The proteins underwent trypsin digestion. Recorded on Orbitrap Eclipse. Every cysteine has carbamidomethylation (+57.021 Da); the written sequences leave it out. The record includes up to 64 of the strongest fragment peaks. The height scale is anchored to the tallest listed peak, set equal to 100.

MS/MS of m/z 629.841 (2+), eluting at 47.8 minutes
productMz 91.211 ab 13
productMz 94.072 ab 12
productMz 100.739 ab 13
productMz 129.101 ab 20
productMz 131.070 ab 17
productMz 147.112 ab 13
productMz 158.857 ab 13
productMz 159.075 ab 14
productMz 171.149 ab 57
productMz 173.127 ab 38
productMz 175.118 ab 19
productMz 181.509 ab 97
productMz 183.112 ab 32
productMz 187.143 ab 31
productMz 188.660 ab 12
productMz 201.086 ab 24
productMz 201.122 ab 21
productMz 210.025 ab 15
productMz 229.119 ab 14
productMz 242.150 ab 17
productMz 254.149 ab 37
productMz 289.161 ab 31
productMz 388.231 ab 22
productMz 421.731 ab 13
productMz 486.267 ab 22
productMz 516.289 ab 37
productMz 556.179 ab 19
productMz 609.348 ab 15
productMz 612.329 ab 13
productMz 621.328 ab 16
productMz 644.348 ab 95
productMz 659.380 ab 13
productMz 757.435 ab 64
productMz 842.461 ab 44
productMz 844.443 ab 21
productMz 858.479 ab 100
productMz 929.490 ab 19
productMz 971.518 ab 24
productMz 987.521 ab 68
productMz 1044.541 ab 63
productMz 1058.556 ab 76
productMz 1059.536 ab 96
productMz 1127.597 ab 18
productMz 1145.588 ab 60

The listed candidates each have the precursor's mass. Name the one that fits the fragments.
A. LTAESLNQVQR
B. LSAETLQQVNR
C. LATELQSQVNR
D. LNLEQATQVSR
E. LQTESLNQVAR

Option B: LSAETLQQVNR. A count of matched b and y ions gives 5 for A, 11 for B, 5 for C, 2 for D and 3 for E.

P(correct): 99%
Fragment ions:
| m/z | ion |
|---|---|
| 159.075 | int. SA |
| 173.127 | a2 |
| 175.118 | y1 |
| 183.112 | b2-H2O |
| 201.086 | int. AE |
| 201.122 | b2 |
| 242.150 | int. LQ |
| 254.149 | b3-H2O |
| 289.161 | y2 |
| 388.231 | y3 |
| 516.289 | y4 |
| 621.328 | prec-NH3^2 |
| 644.348 | y5 |
| 757.435 | y6 |
| 858.479 | y7 |
| 987.521 | y8 |
| 1058.556 | y9 |
| 1145.588 | y10 |